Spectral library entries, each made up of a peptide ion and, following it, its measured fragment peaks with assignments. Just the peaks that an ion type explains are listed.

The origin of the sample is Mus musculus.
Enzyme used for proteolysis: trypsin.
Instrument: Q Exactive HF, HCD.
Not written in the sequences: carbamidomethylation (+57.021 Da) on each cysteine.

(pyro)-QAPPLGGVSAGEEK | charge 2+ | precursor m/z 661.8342
101.071 190 imm(Q)
102.055 142 imm(E)
129.102 999 y1-H2O
130.086 363 y1-NH3
147.113 435 y1
228.134 96 int LGG
258.144 107 y2-H2O
280.128 325 b3
377.181 124 b4
570.796 165 y12++
620.287 216 y6
776.374 108 y8
833.397 414 y9
946.481 138 y10
1043.533 171 y11
Assignment confidence: confident, 99%

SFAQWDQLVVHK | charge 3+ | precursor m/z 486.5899
101.071 77 imm(Q)
110.071 194 imm(H)
120.081 468 imm(F)
129.102 260 y1-H2O
130.086 110 y1-NH3
147.113 166 y1
159.091 145 imm(W)
185.165 116 int LV-CO
200.103 179 int AQ
207.112 999 a2
213.159 53 int LV
235.107 165 b2
237.134 81 int VH
266.161 112 y2-H2O
284.171 187 y2
383.239 104 y3
430.171 42 int QWD
482.307 104 y4
595.392 71 y5
706.418 84 y6-NH3
838.478 73 y7
1024.557 115 y8
Assignment confidence: confident, 99%

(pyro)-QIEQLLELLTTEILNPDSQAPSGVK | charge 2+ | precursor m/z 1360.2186
129.102 121 y1-H2O
225.123 82 b2
240.098 97 int EQ-H2O
258.108 142 int EQ
354.165 97 b3
482.224 709 b4
487.287 769 y5
558.323 180 y6
567.311 123 a5
595.307 999 b5
708.391 671 b6
773.410 121 y8
837.433 776 b7
950.518 420 b8
985.494 537 y10
1063.600 108 b9
1099.536 383 y11
1212.622 158 y12
1325.701 127 y13
1454.745 87 y14
1555.800 90 y15
Assignment confidence: confident, 99%